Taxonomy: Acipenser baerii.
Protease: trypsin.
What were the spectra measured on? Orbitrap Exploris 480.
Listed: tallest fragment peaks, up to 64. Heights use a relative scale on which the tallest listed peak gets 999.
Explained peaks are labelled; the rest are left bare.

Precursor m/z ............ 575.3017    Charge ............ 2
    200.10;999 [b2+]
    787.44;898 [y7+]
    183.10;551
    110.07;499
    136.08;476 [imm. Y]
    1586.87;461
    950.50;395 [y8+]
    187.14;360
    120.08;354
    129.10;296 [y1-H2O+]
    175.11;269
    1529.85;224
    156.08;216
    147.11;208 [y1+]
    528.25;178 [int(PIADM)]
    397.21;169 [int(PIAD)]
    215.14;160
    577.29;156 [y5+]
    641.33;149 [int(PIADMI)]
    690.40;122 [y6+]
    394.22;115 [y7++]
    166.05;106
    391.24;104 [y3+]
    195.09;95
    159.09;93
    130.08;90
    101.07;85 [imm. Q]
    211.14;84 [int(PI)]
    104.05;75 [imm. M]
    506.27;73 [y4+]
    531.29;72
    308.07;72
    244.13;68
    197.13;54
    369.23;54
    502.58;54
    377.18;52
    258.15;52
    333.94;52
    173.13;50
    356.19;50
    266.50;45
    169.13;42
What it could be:
1. AQYPIADMIK	secure
Modifications: none
Monoisotopic mass: 1148.5900 Da
Precursor error: -1.0 ppm
Bonds covered: 7 of 9
Source protein: NAD(P) transhydrogenase, mitochondrial (NNT, A0AAD8CED4)
Location: 936-945
Measured neutral mass: 1148.589 Da
Order taken from the database: A1-Q2, M8-I9